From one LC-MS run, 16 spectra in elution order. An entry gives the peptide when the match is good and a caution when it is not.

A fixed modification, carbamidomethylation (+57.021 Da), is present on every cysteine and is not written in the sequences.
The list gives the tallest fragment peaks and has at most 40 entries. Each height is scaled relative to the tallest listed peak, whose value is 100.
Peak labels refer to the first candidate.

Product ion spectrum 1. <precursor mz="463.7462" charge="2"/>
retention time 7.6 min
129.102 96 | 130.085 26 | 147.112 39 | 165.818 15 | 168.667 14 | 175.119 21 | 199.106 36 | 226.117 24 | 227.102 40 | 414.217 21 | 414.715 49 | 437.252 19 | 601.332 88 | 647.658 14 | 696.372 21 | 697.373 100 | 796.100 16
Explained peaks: -
Candidate: unassigned

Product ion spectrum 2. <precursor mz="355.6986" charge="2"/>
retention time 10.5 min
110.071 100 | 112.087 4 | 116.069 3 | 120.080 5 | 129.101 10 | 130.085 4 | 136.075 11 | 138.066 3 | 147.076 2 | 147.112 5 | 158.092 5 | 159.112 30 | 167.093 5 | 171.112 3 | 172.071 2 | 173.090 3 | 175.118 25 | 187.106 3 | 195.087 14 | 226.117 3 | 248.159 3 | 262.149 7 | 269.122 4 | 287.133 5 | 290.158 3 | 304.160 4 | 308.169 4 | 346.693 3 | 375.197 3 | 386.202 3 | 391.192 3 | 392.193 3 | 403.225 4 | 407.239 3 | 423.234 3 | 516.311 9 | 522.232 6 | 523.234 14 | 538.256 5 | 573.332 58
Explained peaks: -
Candidate: unassigned

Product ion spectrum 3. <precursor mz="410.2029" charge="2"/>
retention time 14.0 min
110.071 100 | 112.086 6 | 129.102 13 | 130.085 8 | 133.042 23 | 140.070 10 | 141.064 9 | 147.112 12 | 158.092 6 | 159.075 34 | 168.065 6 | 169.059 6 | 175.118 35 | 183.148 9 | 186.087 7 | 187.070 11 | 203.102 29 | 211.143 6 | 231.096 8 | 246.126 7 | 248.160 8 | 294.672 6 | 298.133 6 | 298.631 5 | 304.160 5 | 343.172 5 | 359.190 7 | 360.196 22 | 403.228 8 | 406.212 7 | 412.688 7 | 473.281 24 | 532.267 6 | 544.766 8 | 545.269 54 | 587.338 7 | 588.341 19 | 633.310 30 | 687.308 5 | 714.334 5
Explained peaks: -
Candidate: unassigned

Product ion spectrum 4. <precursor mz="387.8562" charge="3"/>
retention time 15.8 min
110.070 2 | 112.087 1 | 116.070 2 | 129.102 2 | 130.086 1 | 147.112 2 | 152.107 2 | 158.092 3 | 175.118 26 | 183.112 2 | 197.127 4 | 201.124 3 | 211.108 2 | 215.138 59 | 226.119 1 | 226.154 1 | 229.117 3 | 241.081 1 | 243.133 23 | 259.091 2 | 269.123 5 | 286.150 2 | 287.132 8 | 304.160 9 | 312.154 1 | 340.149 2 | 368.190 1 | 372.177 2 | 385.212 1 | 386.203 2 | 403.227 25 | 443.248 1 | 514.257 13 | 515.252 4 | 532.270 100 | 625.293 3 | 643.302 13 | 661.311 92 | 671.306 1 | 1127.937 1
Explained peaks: -
Candidate: unknown

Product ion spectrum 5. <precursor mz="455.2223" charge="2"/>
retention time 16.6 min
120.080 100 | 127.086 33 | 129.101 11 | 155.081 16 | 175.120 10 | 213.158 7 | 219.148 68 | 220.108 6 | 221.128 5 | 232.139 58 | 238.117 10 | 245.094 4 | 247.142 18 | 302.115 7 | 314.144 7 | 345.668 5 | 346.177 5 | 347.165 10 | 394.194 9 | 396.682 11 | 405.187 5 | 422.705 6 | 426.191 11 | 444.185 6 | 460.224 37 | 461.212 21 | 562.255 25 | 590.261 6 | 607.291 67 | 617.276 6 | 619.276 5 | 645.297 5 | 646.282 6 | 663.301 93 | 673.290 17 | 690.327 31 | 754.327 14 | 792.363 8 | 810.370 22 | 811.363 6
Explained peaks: -
Candidate: not identified

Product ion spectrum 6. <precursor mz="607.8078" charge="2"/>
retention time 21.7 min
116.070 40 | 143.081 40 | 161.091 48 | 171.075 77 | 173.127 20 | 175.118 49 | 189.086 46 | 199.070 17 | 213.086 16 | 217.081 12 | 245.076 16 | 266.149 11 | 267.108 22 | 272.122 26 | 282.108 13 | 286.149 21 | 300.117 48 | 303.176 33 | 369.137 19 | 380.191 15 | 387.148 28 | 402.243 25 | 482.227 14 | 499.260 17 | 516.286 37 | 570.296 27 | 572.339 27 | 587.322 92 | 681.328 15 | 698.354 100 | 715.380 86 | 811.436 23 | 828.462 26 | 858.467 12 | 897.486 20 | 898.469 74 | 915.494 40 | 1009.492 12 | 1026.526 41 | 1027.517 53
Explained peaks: -
Candidate: no reliable match

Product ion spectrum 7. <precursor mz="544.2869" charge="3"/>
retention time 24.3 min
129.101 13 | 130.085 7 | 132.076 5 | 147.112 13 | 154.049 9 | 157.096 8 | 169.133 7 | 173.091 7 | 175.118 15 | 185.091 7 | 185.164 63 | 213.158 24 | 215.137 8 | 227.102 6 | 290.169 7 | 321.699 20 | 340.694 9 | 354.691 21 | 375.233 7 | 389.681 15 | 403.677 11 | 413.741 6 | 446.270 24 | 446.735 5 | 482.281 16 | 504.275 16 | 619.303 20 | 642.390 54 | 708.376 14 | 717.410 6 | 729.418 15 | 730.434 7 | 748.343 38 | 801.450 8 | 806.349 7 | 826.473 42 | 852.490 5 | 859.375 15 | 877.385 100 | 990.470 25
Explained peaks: -
Candidate: none found

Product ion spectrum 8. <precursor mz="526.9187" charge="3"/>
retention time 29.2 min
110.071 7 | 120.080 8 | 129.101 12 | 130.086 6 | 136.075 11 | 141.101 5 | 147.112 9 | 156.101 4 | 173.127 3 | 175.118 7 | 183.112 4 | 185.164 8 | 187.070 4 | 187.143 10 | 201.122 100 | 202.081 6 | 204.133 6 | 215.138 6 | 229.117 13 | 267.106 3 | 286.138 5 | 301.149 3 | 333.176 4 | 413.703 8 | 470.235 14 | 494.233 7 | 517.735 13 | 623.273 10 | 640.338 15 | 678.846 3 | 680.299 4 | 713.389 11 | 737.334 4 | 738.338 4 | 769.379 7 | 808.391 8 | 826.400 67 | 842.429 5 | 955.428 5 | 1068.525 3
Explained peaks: -
Candidate: unassigned

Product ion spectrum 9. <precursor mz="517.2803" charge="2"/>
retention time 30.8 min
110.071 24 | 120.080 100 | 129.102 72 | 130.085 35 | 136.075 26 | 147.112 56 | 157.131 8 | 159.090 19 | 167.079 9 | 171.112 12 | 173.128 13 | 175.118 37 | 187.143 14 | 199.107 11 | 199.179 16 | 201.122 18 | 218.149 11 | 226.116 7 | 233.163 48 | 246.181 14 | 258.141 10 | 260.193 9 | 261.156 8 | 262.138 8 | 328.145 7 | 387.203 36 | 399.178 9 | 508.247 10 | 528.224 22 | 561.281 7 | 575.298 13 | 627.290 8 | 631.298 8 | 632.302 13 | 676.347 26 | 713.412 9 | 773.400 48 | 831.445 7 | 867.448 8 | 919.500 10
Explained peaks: {"147.112": "y1+", "246.181": "y2+", "575.298": "y5+", "676.347": "y6+", "773.400": "y7+", "387.203": "y7++", "261.156": "b2+", "129.102": "y1-H2O+", "130.085": "y1-NH3+", "233.163": "a2+", "171.112": "PT-CO internal", "199.107": "PT internal", "528.224": "PTEAE internal", "627.290": "PTEAEV internal", "120.080": "imm F"}
Candidate: FLPTEAEVK (high, 85%)
Precursor error: -3.0 ppm
Intensity explained: 62%
Bonds covered: 5 of 8

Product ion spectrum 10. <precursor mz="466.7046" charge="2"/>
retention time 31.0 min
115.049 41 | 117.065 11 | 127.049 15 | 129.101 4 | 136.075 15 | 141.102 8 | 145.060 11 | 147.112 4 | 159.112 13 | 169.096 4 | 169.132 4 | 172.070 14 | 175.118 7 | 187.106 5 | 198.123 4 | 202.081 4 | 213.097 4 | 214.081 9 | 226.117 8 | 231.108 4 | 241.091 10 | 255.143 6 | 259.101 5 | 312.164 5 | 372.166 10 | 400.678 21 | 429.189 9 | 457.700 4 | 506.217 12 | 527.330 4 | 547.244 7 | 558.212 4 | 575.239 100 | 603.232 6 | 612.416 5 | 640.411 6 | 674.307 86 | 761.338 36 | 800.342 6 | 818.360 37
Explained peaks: -
Candidate: unidentified

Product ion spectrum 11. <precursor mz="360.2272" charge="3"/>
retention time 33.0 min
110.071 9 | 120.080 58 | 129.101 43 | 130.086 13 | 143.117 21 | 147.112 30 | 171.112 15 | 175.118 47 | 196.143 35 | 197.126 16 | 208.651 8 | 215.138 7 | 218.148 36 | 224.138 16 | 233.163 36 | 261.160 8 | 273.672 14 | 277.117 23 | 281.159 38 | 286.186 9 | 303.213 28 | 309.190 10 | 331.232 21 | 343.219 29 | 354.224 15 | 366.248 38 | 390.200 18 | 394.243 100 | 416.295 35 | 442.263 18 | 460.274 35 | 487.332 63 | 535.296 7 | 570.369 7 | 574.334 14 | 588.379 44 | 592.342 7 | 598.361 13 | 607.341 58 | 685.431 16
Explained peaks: -
Candidate: unassigned

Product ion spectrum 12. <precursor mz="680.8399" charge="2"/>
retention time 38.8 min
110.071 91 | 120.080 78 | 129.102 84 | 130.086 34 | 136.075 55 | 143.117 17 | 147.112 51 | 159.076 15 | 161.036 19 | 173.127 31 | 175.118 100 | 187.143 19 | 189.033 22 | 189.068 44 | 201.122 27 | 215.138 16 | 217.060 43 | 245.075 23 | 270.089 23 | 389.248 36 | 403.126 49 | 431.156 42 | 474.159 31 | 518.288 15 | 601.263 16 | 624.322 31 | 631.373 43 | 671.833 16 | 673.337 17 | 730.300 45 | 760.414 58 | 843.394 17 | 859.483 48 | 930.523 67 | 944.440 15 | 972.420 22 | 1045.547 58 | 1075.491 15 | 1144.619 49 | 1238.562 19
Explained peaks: -
Candidate: not identified

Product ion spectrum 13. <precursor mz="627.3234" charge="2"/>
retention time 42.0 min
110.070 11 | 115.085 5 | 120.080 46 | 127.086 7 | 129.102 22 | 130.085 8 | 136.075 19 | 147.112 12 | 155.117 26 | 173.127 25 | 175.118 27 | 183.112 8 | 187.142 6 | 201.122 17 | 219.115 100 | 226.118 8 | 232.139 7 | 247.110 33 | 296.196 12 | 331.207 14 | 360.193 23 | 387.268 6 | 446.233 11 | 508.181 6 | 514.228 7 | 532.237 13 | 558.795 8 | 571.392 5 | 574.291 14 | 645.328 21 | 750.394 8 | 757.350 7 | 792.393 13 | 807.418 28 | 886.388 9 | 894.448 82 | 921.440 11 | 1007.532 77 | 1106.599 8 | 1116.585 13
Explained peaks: -
Candidate: no reliable match
Some peaks fit a peptide that may have been co-isolated: LSPPYSSPQEFAQDVGR (3+), giving y1+ 175.118, b2+ 201.122, y2+ 232.139, y3+ 331.207, y4+ 446.233, y5+ 574.291, b6+ 645.328, y8+ 921.440

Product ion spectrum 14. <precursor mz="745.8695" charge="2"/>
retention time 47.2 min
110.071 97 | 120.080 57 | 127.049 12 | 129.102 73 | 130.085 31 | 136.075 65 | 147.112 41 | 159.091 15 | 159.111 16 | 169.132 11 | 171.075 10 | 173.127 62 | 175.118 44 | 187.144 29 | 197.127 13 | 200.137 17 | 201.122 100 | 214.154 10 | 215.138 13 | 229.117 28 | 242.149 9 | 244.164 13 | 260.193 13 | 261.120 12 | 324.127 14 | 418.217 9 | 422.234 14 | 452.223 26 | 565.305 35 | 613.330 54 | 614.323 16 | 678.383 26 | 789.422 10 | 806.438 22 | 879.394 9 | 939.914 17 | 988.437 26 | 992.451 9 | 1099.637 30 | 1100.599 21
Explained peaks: -
Candidate: unassigned

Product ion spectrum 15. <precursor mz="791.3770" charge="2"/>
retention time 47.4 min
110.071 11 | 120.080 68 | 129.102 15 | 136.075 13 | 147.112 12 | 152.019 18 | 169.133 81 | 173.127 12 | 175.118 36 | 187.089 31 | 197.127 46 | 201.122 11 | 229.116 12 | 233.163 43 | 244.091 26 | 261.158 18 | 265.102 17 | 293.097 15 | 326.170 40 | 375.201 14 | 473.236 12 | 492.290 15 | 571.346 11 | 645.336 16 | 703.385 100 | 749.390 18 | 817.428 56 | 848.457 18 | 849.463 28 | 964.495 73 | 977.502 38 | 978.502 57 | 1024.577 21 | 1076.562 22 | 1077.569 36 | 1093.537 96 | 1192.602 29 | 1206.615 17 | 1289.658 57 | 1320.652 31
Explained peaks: -
Candidate: no reliable match

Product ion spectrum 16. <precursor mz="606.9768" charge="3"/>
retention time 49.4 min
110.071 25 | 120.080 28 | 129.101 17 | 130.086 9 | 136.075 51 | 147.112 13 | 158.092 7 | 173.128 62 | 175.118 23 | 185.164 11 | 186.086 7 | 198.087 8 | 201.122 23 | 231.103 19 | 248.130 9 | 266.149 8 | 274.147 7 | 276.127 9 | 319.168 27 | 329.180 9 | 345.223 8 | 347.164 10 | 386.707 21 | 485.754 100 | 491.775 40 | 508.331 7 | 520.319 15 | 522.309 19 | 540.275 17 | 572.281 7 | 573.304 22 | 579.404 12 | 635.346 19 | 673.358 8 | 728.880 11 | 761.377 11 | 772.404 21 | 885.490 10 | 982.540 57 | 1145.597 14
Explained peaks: {"175.118": "y1+", "266.149": "y4++", "761.377": "y6+", "186.086": "b2+", "158.092": "a2+", "120.080": "imm F"}
Candidate: NAELFLQLETEQVER (low, 40%)

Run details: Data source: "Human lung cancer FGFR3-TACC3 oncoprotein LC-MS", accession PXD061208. Sample from Homo sapiens. Recorded for this sample: strain: A549; material: cell lysate immunoprecipitate; extract: anti-FLAG immunoprecipitation. Protein cleavage by trypsin. For these measurements the instrument was Orbitrap Exploris 480 and fragmentation was done by HCD.